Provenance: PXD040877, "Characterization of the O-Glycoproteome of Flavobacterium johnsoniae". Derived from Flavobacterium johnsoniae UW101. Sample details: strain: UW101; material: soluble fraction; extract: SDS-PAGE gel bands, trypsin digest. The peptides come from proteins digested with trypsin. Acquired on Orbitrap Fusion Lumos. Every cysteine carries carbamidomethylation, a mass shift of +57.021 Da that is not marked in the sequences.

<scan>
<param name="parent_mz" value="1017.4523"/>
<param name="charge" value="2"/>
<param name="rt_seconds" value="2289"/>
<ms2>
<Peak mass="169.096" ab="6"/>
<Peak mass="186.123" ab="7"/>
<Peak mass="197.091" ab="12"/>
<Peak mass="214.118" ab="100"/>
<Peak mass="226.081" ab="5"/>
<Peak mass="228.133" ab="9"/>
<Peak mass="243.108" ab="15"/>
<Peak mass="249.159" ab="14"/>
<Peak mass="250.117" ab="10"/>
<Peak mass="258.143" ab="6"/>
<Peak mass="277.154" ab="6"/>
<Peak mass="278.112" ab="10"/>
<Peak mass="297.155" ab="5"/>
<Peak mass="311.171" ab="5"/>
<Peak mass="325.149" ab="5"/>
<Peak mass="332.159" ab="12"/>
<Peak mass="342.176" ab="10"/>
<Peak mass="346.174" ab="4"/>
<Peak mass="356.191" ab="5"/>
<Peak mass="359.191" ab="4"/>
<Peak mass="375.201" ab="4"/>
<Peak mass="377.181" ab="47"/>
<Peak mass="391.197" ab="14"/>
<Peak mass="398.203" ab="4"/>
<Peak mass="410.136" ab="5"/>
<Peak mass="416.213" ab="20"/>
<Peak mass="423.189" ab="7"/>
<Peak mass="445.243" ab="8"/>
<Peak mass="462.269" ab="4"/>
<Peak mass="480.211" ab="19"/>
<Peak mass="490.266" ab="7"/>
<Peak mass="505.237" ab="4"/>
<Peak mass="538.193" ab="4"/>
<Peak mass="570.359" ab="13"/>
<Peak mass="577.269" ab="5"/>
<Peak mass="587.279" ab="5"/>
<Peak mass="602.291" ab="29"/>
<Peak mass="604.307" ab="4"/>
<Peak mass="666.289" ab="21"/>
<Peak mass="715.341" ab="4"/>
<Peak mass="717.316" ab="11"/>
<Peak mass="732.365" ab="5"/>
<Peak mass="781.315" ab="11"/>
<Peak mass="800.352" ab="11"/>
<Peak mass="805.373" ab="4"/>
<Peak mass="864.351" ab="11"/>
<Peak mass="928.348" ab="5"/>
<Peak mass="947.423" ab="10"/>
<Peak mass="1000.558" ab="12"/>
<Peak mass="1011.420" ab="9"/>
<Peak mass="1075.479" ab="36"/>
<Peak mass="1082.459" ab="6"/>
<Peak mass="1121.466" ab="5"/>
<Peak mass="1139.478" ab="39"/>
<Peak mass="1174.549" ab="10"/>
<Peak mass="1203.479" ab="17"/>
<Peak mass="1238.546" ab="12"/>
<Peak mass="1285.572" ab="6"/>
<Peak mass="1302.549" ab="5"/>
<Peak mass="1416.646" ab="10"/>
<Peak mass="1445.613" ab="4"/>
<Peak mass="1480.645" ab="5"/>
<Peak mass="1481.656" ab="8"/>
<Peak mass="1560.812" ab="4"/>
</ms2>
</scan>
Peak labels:
y3+ +M[Oxidation]EK	423.189
y4+ +G	480.211
y5+ +W	666.289
y6+ +D	781.315
y7+ +M[Oxidation]	928.348
y10+ +GAF	1203.479
y11+ +V	1302.549
b2+ +VN	214.118
b3+ +Y	377.181
b4+ +I	490.266
b5+ +N	604.307
b6+ +Q	732.365
y2-H2O+	258.143
y3-CH4SO+	359.191
y4-CH4SO+	416.213
y5-CH4SO+	602.291
y6-CH4SO+	717.316
y7-CH4SO+	864.351
y8-CH4SO+	1011.420
y9-CH4SO+	1082.459
y10-CH4SO+	1139.478
y11-CH4SO+	1238.546
y13-CH4SO+	1480.645
b2-NH3+	197.091
b5-NH3+	587.279
b6-NH3+	715.341
a2+	186.123
a4+	462.269
VGA internal	228.133
NQV internal	342.176
INQ internal	356.191
VGAF internal	375.201
NYI internal	391.197
FM[Oxidation]D internal	410.136
NYIN internal	505.237
y13-CH4SO+ iso1	1481.656
Proposed peptides:
- VNYINQVGAFM[Oxidation]DWGM[Oxidation]EK (99%)
Modified residues: oxidation on M11 and oxidation on M15 | Theoretical neutral mass: 2032.9023 Da | Mass error: -6.0 ppm | Bond coverage: 11 of 16 | Protein's organism: Flavobacterium johnsoniae | Neutral mass: 2032.890 Da | Residues the ladder does not order: V1-N2, G8-F10, M15-K17